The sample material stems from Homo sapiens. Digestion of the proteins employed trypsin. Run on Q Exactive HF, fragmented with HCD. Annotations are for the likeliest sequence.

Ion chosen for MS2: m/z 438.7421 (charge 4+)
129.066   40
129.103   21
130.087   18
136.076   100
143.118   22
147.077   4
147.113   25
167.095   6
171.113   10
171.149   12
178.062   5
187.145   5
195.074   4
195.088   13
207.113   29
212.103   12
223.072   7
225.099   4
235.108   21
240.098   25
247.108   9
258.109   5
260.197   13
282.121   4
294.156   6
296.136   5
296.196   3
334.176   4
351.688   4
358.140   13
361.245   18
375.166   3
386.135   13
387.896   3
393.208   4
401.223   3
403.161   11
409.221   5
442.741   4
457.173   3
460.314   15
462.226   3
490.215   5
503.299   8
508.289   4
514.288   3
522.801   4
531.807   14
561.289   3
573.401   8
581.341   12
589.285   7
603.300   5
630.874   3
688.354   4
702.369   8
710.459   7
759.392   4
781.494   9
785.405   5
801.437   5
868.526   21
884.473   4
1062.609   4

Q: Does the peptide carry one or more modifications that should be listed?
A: Modifications to report: none.

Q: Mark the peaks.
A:
- 147.113: y1
- 260.197: y2
- 361.245: y3
- 460.314: y4
- 573.401: y5
- 710.459: y6
- 781.494: y7
- 868.526: y8
- 503.299: y9 2+
- 1062.609: y10
- 531.807: y10 2+
- 581.341: y11 2+
- 387.896: y11 3+
- 630.874: y12 2+
- 258.109: b2
- 129.103: y1-H2O
- 130.087: y1-NH3
- 522.801: y10-H2O 2+
- 240.098: b2-H2O
- 403.161: b3-H2O
- 143.118: int AV-CO
- 167.095: int GH-CO
- 171.113: int AV
- 195.088: int GH
- 207.113: int YA-CO
- 225.099: int HS
- 235.108: int YA
- 282.121: int GHS
- 294.156: int VGH
- 296.136: int HSA
- 334.176: int YAV
- 409.221: int SAHI
- 136.076: Imm-Y

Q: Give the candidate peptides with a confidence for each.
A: EQYAVVGHSAHIVTLK, confident, 99%

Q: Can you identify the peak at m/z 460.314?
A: m/z 460.314 = y4; the last 4 residues (VTLK), charge 1+.

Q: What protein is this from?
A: Attractin (ATRN, O75882), residues 440 to 455.